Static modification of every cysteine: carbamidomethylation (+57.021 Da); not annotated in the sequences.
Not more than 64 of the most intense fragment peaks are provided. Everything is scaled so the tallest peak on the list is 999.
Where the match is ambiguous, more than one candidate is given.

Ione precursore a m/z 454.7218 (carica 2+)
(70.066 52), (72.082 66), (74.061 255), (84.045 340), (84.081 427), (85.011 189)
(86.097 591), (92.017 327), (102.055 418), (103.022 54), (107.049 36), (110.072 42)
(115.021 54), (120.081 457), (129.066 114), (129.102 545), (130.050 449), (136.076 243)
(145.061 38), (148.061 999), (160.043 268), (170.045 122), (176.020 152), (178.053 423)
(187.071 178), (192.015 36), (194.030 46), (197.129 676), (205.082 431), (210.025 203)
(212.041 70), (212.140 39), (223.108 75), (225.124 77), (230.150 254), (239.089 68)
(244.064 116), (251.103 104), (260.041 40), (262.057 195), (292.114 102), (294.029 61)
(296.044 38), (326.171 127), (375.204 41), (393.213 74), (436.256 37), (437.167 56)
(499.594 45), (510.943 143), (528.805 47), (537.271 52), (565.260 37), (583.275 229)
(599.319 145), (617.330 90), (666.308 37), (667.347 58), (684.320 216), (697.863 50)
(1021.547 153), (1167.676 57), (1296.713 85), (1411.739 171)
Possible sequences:
1) [Gln->pyro-Glu]-QITKYSGE - firm
Mods: cyclisation to pyroglutamate on the N-terminus
Molecular formula: C40H61N9O15
Calculated monoisotopic mass: 907.4287 Da
Precursor error: +0.4 ppm
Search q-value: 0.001
Source protein: Glutamyl endopeptidase (sspA, P0C1U8)
Taxon: Staphylococcus aureus
Order not fixed by the main ion series: Q1-I2, K4-Y5
Peak identities:
(70.066 52) (unknown), (72.082 66) (unknown), (74.061 255) (T immonium), (84.045 340) (a(1)), (84.081 427) (K-NH3 immonium), (85.011 189) (unknown)
(86.097 591) (L/I immonium), (92.017 327) (unknown), (102.055 418) (E immonium), (103.022 54) (unknown), (107.049 36) (unknown), (110.072 42) (unknown)
(115.021 54) (unknown), (120.081 457) (unknown), (129.066 114) (unknown), (129.102 545) (unknown), (130.050 449) (y(1)-H2O), (136.076 243) (Y immonium)
(145.061 38) (int(SG)), (148.061 999) (y(1)), (160.043 268) (unknown), (170.045 122) (unknown), (176.020 152) (unknown), (178.053 423) (unknown)
(187.071 178) (y(2)-H2O), (192.015 36) (unknown), (194.030 46) (unknown), (197.129 676) (a(2)), (205.082 431) (y(2)), (210.025 203) (unknown)
(212.041 70) (unknown), (212.140 39) (int(TK-H2O)), (223.108 75) (int(YS-CO)), (225.124 77) (b(2)), (230.150 254) (int(TK)), (239.089 68) (unknown)
(244.064 116) (unknown), (251.103 104) (int(YS)), (260.041 40) (unknown), (262.057 195) (unknown), (292.114 102) (y(3)), (294.029 61) (unknown)
(296.044 38) (unknown), (326.171 127) (b(3)), (375.204 41) (int(TKY-H2O)), (393.213 74) (int(TKY)), (436.256 37) (b(4)-H2O), (437.167 56) (y(4)-H2O)
(499.594 45) (unknown), (510.943 143) (unknown), (528.805 47) (unknown), (537.271 52) (unknown), (565.260 37) (y(5)-H2O), (583.275 229) (y(5))
(599.319 145) (b(5)-H2O), (617.330 90) (b(5)), (666.308 37) (y(6)-H2O), (667.347 58) (unknown), (684.320 216) (y(6)), (697.863 50) (unknown)
(1021.547 153) (unknown), (1167.676 57) (unknown), (1296.713 85) (unknown), (1411.739 171) (unknown)

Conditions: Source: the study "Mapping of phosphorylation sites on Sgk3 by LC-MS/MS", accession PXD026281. This sample is of Homo sapiens origin. Sample conditions: strain: Sf9 insect cells (expression host); material: purified recombinant Sgk3 protein; extract: GluC digest. The digesting enzyme was Glu-C. The mass spectrometer used for acquisition was Q Exactive. Fragment m/z values are singly charged equivalents where a charge could be assigned, and as recorded otherwise.